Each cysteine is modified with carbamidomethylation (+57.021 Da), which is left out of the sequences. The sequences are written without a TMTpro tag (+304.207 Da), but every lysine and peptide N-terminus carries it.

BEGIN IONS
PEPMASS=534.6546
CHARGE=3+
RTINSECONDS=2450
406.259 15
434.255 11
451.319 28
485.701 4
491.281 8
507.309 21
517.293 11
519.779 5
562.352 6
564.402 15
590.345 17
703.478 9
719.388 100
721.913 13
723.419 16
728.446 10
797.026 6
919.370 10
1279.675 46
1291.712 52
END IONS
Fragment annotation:
451.319	y1
564.402	y2
434.255	b1
491.281	b2
590.345	b3
719.388	b4
519.779	b6(2+)
703.478	y3-NH3
406.259	a1
562.352	a3
Likeliest peptide: EGVEYRIK (near certain, 99%)
PTMs: only the fixed ones | Elemental formula: C60[13C]14H122N14[15N]4O20 | Monoisotopic mass: 1600.9434 Da | Precursor error: -0.9 ppm | Cleavages seen: 6 of 7 | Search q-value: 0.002 | Observed mass: 1600.942 Da | Residues whose order the peaks leave open: Y5-R6

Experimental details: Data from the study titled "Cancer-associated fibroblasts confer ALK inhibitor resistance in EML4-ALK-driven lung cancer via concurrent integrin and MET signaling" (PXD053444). Material from Homo sapiens was analysed. The sample: run type: fraction series; extract: whole proteome (no phospho-enrichment); tmt channels: vehicle (DMSO) or ALK inhibitor (AL1), monoculture or coculture with fibroblasts, 4 replicates each; fraction: 15. Proteolysis was carried out with trypsin. Instrument = Q Exactive.